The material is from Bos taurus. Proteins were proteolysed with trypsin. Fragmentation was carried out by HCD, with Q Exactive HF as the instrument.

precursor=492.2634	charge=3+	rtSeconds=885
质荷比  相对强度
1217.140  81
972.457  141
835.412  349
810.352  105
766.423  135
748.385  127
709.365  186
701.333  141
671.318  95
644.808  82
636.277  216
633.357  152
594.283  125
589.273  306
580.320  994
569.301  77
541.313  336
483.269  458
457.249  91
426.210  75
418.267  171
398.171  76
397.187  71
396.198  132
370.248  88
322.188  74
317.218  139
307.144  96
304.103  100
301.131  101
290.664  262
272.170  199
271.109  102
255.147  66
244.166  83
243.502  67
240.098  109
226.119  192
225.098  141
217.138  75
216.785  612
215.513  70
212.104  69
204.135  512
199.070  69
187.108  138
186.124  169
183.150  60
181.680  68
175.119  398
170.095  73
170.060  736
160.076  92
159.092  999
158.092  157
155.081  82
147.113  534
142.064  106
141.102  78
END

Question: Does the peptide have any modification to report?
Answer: No reportable modification.

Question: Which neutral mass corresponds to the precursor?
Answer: Neutral mass: 1473.768 Da; formula: (m/z − 1.00728) × 3.

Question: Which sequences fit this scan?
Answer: KLQGGGPQEPPNPR (confidence 99%)

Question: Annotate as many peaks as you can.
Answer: y1 (175.119) | y2 (272.170) | y4 (483.269) | y5 (580.320) | y5^2 (290.664) | y6 (709.365) | b3 (370.248) | b6 (541.313) | b8 (766.423) | y1-NH3 (158.092) | y2-NH3 (255.147) | GGP internal (212.104)

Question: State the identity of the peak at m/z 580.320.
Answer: m/z 580.320, ion y5, the last 5 residues (PPNPR), charge 1+.